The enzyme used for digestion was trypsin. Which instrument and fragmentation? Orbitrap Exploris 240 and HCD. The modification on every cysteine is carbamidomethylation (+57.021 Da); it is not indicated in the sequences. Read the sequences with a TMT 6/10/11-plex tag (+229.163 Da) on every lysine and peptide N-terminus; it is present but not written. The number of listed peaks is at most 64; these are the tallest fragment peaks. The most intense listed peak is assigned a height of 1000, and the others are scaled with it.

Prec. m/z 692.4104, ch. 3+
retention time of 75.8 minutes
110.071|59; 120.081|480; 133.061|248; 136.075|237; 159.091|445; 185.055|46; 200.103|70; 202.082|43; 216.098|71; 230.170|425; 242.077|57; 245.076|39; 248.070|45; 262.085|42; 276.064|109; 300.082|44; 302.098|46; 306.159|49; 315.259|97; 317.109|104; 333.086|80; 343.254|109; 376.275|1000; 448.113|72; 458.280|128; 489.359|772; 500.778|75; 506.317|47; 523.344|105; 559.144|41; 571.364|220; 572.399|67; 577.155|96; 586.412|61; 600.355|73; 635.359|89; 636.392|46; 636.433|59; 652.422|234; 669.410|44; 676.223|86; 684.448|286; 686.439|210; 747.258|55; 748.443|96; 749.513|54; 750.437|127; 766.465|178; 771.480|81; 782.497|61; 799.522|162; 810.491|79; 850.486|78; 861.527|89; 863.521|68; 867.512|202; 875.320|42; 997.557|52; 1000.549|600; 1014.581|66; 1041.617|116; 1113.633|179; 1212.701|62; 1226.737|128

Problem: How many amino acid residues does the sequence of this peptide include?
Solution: The peptide is 14 residues long.

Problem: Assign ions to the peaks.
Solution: 376.28 [y1 +K], 489.36 [y2 +L], 636.39 [y3 +M(+15.99)], 750.44 [y4 +N], 863.52 [y5 +I], 343.25 [b1 +L], 458.28 [b2 +D], 571.36 [b3 +I], 684.45 [b4 +L], 771.48 [b5 +S], 1000.55 [b7 +ND], 1113.63 [b8 +L], 1212.70 [b9 +V], 572.40 [y3-CH4SO], 686.44 [y4-CH4SO], 799.52 [y5-CH4SO], 867.51 [b6-H2O], 315.26 [a1], 202.08 [int(SN)], 262.09 [int(NM(+15.99))], 317.11 [int(SND)], 230.17 [whole tag]

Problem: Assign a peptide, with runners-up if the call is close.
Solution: LDILSNDLVINM(+15.99)LK
Match confidence: 0.99
Alternatives: none close

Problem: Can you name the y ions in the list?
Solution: y1, y2, y3, y4 and y5.

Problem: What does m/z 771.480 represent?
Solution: m/z 771.480 is identified as b5, representing the first 5 residues (LDILS), charge 1+.

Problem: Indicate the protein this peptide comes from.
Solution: Fructose-1,6-bisphosphatase 1 (Fbp1, Q9QXD6), residues 74 to 87; the same sequence is also encoded elsewhere (other genes: 1).

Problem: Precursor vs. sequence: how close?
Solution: The deviation from the calculated m/z of 692.4111 is -1.0 ppm.